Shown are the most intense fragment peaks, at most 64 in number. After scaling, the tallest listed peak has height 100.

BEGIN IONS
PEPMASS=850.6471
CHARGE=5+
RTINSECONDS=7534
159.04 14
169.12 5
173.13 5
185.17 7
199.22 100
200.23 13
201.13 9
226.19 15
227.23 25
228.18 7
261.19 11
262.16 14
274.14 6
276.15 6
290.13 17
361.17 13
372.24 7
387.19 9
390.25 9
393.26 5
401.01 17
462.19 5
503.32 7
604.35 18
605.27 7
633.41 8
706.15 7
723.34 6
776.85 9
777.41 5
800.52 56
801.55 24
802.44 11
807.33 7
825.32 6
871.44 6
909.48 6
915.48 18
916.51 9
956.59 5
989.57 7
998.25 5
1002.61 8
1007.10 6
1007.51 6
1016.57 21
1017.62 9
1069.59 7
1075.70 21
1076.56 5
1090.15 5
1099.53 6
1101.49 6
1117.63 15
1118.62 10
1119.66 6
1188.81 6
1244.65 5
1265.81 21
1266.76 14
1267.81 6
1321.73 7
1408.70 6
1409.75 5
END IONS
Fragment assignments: a2 199.22; y7 800.52; b2 227.23; y7 13C 801.55; y9 1016.57; y8 915.48; y5 604.35; y7++ 401.01; y10 1117.63; imm(W) 159.04; y2 261.19; y10 13C 1118.62; y3 390.25; b3 387.19; y9 13C 1017.62; y8 13C 916.51; y3-H2O 372.24; y4 503.32; y12 1321.73; y5 13C 605.27; y13 1408.70; y10-H2O 1099.53; y13 13C 1409.75
Leading candidate: LIC(+57.02)EATNFTPKPITVSWLKDGKLVESGFTTDPVTIENK - fairly confident, 90%
PTMs: carbamidomethylation on C3 | Molecular formula: C192H306N46O60S | Precursor mass error: -0.9 ppm | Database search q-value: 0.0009 | Protein: Immunoglobulin heavy constant mu (Ighm, P01872) | Species: Mus musculus | Precursor neutral mass: 4248.199 Da | Residues whose order the peaks leave open: E4-E25, G27-F28, P32-V33, N37-K38

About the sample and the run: The sample analysed here came from Mus musculus. The proteins underwent trypsin digestion. The fragment scans are low resolution (about ±0.5 m/z).